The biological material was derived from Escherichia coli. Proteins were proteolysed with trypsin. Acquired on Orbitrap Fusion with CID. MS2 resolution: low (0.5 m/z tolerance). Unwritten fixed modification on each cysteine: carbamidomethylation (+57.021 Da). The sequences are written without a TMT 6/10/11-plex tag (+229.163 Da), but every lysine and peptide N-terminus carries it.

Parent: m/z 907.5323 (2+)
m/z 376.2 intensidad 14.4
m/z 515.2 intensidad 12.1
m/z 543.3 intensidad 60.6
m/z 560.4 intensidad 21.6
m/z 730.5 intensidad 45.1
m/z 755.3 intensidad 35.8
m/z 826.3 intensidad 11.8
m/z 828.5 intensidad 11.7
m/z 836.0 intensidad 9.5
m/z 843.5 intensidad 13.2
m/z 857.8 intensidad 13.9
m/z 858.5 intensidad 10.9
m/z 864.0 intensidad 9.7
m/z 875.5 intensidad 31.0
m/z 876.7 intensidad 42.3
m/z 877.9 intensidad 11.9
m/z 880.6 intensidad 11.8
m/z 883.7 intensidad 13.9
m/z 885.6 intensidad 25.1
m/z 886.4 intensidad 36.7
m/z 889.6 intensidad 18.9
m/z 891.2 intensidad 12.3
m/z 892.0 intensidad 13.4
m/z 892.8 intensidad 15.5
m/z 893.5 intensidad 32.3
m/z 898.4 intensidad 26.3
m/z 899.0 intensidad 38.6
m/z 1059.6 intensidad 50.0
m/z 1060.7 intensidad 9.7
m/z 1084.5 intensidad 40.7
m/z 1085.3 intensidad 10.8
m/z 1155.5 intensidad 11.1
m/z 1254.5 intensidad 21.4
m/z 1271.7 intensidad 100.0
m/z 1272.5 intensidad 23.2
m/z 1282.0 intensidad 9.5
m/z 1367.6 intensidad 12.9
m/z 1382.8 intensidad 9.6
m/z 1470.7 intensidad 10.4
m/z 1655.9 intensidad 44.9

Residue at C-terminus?
Lysine, K.

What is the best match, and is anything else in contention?
NAQPDTLDAVLAK [near certain, 99%]

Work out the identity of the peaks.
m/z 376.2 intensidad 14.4 y1
m/z 515.2 intensidad 12.1 a3
m/z 543.3 intensidad 60.6 b3
m/z 560.4 intensidad 21.6 y3
m/z 730.5 intensidad 45.1 y5
m/z 755.3 intensidad 35.8 b5
m/z 826.3 intensidad 11.8 unknown
m/z 828.5 intensidad 11.7 y6-NH3
m/z 836.0 intensidad 9.5 unknown
m/z 843.5 intensidad 13.2 unknown
m/z 857.8 intensidad 13.9 unknown
m/z 858.5 intensidad 10.9 unknown
m/z 864.0 intensidad 9.7 unknown
m/z 875.5 intensidad 31.0 unknown
m/z 876.7 intensidad 42.3 unknown
m/z 877.9 intensidad 11.9 unknown
m/z 880.6 intensidad 11.8 unknown
m/z 883.7 intensidad 13.9 unknown
m/z 885.6 intensidad 25.1 unknown
m/z 886.4 intensidad 36.7 unknown
m/z 889.6 intensidad 18.9 unknown
m/z 891.2 intensidad 12.3 unknown
m/z 892.0 intensidad 13.4 unknown
m/z 892.8 intensidad 15.5 unknown
m/z 893.5 intensidad 32.3 unknown
m/z 898.4 intensidad 26.3 parent-H2O 2+
m/z 899.0 intensidad 38.6 unknown
m/z 1059.6 intensidad 50.0 y8
m/z 1060.7 intensidad 9.7 y8 isotope
m/z 1084.5 intensidad 40.7 b8
m/z 1085.3 intensidad 10.8 b8 isotope
m/z 1155.5 intensidad 11.1 b9
m/z 1254.5 intensidad 21.4 b10
m/z 1271.7 intensidad 100.0 y10
m/z 1272.5 intensidad 23.2 unknown
m/z 1282.0 intensidad 9.5 unknown
m/z 1367.6 intensidad 12.9 b11
m/z 1382.8 intensidad 9.6 y11-NH3
m/z 1470.7 intensidad 10.4 y12
m/z 1655.9 intensidad 44.9 unknown

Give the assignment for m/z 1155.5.
The signal at m/z 1155.5 corresponds to b9, namely the first 9 residues (NAQPDTLDA), charge 1+.